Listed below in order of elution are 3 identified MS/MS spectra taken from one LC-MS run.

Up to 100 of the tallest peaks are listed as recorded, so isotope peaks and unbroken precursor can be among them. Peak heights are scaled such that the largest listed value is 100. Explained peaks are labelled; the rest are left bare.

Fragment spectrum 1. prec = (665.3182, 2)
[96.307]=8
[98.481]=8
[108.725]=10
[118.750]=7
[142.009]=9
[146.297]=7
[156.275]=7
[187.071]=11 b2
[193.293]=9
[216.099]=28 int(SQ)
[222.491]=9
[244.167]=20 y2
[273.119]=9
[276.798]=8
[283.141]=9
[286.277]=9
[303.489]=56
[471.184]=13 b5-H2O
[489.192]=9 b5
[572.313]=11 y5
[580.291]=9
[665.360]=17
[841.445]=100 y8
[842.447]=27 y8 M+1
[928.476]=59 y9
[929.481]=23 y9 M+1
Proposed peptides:
1. ADSQSPATQEAPK (highly likely, 90%)
Modified residues: none; Backbone bonds with an ion: 5 of 12; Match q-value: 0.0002

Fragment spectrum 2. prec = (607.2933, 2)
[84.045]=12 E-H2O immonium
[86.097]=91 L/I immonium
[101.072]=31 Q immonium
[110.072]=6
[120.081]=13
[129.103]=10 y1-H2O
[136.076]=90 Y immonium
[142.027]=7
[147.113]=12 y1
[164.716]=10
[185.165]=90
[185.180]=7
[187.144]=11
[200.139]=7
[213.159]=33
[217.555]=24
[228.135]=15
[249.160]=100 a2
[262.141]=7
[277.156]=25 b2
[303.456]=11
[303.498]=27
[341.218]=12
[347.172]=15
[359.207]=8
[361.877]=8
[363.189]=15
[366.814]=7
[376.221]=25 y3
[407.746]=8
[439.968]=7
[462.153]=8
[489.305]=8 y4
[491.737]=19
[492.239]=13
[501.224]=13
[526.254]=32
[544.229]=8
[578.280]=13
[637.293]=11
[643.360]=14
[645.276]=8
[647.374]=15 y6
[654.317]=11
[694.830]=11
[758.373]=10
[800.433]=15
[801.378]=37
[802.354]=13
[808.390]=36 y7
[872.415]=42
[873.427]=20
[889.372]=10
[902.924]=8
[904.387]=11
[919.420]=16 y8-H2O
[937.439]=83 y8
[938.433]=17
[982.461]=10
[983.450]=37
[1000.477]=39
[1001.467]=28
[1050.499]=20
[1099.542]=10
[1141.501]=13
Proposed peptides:
1. YLEC[+58.0055]SALTQK (highly likely, 90%)
Probable co-eluting peptide: LVQAFQYTDK (2+), giving 213.159: b2, 262.141: y2, 341.218: b3, 363.189: y3, 526.254: y4, 801.378: y6, 872.415: y7, 1000.477: y8, 1099.542: y9

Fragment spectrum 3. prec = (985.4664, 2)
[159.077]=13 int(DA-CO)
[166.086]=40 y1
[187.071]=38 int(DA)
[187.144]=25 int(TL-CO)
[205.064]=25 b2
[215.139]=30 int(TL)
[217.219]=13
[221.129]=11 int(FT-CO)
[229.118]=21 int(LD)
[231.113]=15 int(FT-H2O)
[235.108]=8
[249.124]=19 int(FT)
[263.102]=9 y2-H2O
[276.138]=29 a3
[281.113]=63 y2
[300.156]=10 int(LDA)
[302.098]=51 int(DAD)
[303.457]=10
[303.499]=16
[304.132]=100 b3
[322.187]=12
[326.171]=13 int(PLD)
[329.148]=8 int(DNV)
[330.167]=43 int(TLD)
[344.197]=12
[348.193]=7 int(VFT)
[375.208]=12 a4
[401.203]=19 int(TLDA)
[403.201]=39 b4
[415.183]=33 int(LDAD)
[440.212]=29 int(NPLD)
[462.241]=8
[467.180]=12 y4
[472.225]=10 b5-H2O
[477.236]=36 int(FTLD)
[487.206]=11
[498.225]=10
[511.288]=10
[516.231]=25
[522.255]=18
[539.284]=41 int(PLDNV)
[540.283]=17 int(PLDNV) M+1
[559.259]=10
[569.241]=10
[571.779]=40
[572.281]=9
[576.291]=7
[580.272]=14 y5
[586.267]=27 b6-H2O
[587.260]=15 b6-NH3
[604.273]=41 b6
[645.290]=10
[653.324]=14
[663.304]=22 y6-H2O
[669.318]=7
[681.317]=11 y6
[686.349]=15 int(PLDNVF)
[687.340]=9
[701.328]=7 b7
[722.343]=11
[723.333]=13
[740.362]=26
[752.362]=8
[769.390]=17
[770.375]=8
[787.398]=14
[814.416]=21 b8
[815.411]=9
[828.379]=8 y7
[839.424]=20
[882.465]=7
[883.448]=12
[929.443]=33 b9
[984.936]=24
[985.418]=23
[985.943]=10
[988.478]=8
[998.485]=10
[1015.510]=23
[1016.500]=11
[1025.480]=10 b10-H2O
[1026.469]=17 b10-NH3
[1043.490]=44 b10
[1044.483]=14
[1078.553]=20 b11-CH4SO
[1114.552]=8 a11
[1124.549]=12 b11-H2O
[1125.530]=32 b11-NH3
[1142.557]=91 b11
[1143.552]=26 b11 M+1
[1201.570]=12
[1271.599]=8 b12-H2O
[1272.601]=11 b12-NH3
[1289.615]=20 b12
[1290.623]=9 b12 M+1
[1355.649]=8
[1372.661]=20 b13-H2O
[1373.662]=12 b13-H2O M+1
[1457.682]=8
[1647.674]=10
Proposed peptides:
1. M[Oxidation]GVVSNPLDNVFTLDADF (almost certain, 99%)
Modified residues: oxidation on M1; Backbone bonds with an ion: 14 of 17; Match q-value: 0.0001

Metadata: The sample was obtained from Drosophila melanogaster. Sample conditions: material: cultured cells; medium: Schneider's Drosophila medium; time: 48 h. For digestion, trypsin was used. Run on Q Exactive HF, fragmented with HCD.